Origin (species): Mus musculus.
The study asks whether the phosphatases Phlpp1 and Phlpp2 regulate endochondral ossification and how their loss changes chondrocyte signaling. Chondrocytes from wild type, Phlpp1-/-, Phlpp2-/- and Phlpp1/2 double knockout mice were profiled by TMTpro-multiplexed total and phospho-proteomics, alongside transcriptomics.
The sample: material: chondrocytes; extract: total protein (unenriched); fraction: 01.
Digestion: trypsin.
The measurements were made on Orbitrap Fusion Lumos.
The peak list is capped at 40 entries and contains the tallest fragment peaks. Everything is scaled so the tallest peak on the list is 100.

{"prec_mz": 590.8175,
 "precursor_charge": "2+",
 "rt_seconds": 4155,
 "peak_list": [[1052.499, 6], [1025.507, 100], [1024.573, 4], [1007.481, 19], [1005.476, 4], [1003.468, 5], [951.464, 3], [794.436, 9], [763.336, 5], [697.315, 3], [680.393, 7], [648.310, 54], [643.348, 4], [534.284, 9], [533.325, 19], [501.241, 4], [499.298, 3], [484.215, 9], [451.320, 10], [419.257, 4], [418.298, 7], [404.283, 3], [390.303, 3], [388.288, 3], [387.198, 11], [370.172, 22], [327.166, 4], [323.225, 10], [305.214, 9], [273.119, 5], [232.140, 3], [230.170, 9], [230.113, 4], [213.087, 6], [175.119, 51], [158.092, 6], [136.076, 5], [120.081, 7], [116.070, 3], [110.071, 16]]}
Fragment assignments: {"175.119": "y1+ +R", "387.198": "y3+ +PD", "501.241": "y4+ +N", "648.310": "y5+ +F", "763.336": "y6+ +D", "418.298": "b1+ +(tmtpro)-L", "533.325": "b2+ +D", "680.393": "b3+ +F", "794.436": "b4+ +N", "158.092": "y1-NH3+", "273.119": "y2-NH3+", "370.172": "y3-NH3+", "484.215": "y4-NH3+", "390.303": "a1+", "213.087": "internal PD", "120.081": "imm(F)", "305.214": "tag ion"}
Proposed sequence: (tmtpro)-LDFNPDR (prob. 0.98)
Modifications: a TMTpro tag on the N-terminus
Formula: C46[13C]7H82N12[15N]2O16
Monoisotopic mass: 1179.6209 Da
Precursor mass error: -0.4 ppm
Backbone bonds with an ion: 5 of 6
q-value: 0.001
Source protein: Lanosterol 14-alpha demethylase (Cyp51a1, Q8K0C4)
Residues: 419-425